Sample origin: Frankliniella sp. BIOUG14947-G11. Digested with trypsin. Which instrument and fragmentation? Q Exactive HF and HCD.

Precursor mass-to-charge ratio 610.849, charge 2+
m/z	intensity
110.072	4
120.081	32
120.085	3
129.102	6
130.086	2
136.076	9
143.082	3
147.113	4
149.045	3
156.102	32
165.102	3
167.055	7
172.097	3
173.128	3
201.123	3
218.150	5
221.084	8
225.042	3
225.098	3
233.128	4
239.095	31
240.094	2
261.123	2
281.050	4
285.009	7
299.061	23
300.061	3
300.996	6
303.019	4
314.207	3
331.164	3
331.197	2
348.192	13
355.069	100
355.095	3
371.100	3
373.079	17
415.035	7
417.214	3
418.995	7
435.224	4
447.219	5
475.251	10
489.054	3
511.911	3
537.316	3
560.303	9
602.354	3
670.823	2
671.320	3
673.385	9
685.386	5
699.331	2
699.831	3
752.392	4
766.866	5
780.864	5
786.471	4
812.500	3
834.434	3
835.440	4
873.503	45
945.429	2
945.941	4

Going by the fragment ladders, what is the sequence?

The precursor, m/z 610.849 with charge state 2+, has neutral mass 1219.683 Da.

y series | from C-terminus | start H2O + H+ (19.018):
y1 147.113: +128.095 = K
y2 218.150: +71.037 = A
y4 447.219: +229.069 = a gap that may be D + N (this step gives no order)
y5 560.303: +113.084 = L/I
y6 673.385: +113.082 = L/I
y7 786.471: +113.086 = L/I
y8 873.503: +87.032 = S
From the final y ion to the whole peptide (MH+): 347.19 = an unread stretch

Reading the b ions from the N-terminus, with a proton (1.007) as the start:
b? 348.192: +347.185 = an unread stretch
b? 435.224: +87.032 = S

These steps get as far as [gap 347.185]SLLL[gap 229.069]AK, leaving the gaps open. Mass does not tell L from I, so L stands for either.

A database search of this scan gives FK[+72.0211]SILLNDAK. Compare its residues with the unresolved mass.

The gap of 347.185 is FK[+72.0211], calculated 347.185.
The gap of 229.069 is ND, calculated 229.070.
Its calculated mass is 1219.681 Da, and the precursor gives 1219.683.

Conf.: 0.90
Matched peaks:
| m/z | ion |
|---|---|
| 120.081 | imm(F) |
| 129.102 | y1-H2O |
| 130.086 | y1-NH3 |
| 147.113 | y1 |
| 201.123 | y2-NH3 |
| 218.150 | y2 |
| 314.207 | SIL internal |
| 331.164 | b2-NH3 |
| 331.197 | b5^2 |
| 348.192 | b2 |
| 417.214 | b3-H2O |
| 435.224 | b3 |
| 447.219 | y4 |
| 537.316 | y9^2 |
| 560.303 | y5 |
| 673.385 | y6 |
| 786.471 | y7 |
| 873.503 | y8 |